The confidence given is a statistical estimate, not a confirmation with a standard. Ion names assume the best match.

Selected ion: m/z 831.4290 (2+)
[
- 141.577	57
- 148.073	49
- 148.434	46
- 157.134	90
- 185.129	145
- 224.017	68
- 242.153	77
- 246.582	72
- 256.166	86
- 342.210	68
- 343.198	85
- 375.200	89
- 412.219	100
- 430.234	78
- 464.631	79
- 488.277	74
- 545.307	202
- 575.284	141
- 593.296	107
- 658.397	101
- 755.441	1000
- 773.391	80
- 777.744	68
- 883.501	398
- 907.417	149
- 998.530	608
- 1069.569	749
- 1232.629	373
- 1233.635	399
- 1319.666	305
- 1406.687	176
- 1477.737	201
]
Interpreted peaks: y3 +AER (375.200), y4 +L (488.277), y5 +G (545.307), y6 +L (658.397), y7 +P (755.441), y8 +Q (883.501), y9 +D (998.530), y10 +A (1069.569), y11 +Y (1232.629), y12 +S (1319.666), y13 +S (1406.687), y14 +A (1477.737), b2 +AL (185.129), b3 +A (256.166), b4 +S (343.198), b5 +S (430.234), b6 +Y (593.296), b9 +ADQ (907.417), b5-18 (412.219), b6-18 (575.284), a2 (157.134), y11 isotope (1233.635)
Matches:
1) ALASSYADQPLGLAER | very strong, 99%
Modifications: none
Elemental formula: C72H116N20O25
Theoretical neutral mass: 1660.8420 Da
Order not shown by the fragments: A1-L2, A14-R16

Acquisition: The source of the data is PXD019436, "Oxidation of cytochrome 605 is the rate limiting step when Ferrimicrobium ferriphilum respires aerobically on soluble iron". The material is from Ferrimicrobium acidiphilum DSM 19497. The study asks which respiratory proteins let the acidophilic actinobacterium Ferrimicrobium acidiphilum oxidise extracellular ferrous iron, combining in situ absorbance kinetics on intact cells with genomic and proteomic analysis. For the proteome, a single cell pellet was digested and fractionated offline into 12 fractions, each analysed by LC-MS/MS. Proteins were digested with trypsin. Which instrument and fragmentation? Orbitrap Fusion and HCD.